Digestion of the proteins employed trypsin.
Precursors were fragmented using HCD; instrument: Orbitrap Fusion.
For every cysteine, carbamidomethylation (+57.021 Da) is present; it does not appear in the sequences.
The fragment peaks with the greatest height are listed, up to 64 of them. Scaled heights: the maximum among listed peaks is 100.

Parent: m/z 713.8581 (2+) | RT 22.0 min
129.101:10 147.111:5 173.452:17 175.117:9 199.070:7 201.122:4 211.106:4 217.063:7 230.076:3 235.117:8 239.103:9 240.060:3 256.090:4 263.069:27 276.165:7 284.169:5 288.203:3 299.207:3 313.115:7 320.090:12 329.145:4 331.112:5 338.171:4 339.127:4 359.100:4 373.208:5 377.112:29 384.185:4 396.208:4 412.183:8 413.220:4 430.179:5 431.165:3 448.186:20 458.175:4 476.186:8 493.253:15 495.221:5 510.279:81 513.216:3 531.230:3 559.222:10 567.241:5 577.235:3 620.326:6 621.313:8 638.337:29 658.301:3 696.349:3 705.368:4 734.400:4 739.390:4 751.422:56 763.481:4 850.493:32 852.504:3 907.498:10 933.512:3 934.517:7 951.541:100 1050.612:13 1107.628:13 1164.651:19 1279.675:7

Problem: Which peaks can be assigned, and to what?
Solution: y1 = 175.117; b2-CH4SO = 199.070; internal VT = 201.122; internal DGG = 230.076; internal PH = 235.117; b2 = 263.069; y2 = 276.165; b4-CH4SO = 313.115; b3 = 320.090; internal DGGV = 329.145; b4-H2O = 359.100; b4 = 377.112; b5-CH4SO = 412.183; y3 = 413.220; a5 = 448.186; b5-H2O = 458.175; b5 = 476.186; y4-NH3 = 493.253; y4 = 510.279; b6-H2O = 559.222; b6 = 577.235; y5-H2O = 620.326; y5-NH3 = 621.313; y5 = 638.337; y6-NH3 = 734.400; y6 = 751.422; y7 = 850.493; y8-H2O = 933.512; y8-NH3 = 934.517; y8 = 951.541; y9 = 1050.612; y10 = 1107.628; y11 = 1164.651; y12 = 1279.675

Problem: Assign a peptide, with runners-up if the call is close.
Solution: M[Oxidation]DGGVTVLQPHTR
Match probability: 99%
Close rivals: -

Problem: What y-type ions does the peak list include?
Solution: y1, y2, y3, y4, y5, y6, y7, y8, y9, y10, y11 and y12.

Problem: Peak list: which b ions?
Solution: b2, b3, b4, b5 and b6.

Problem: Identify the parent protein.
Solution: Glucose-1-phosphate adenylyltransferase (glgC, Q8RF63), residues 83 to 95.